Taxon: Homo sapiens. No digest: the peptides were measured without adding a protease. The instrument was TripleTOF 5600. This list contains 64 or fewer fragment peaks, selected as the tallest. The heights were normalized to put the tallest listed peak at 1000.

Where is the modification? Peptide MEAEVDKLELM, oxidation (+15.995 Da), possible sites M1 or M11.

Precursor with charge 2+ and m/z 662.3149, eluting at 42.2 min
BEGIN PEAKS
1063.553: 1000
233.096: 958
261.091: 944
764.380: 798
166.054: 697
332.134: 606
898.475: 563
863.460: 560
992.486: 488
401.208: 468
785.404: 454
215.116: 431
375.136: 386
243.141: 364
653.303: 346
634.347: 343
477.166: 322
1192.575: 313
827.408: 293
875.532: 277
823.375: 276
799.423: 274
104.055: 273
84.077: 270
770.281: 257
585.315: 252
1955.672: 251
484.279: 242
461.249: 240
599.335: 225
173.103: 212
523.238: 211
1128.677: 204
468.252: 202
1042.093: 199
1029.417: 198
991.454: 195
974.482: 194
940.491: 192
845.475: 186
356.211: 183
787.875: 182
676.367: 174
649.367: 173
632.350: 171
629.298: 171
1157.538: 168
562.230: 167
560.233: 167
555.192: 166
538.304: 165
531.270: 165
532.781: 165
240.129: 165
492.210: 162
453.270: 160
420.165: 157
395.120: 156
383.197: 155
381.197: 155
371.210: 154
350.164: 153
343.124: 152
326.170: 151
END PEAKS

M11 fits b2 at 261.091, y6 at 764.380 and y9 at 1063.553; the alternative, M1, fails to. Site: M11. Peptide: MEAEVDKLELM(+15.99).

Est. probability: 0.99
Assignments: 1063.55 [y9], 233.10 [a2], 261.09 [b2], 764.38 [y6], 166.05 [y1], 332.13 [b3], 863.46 [y7], 992.49 [y8], 653.30 [prec-H2O^2+], 1192.58 [y10], 104.06 [Imm-M], 523.24 [b9^2+], 974.48 [y8-H2O], 649.37 [y5], 560.23 [b5]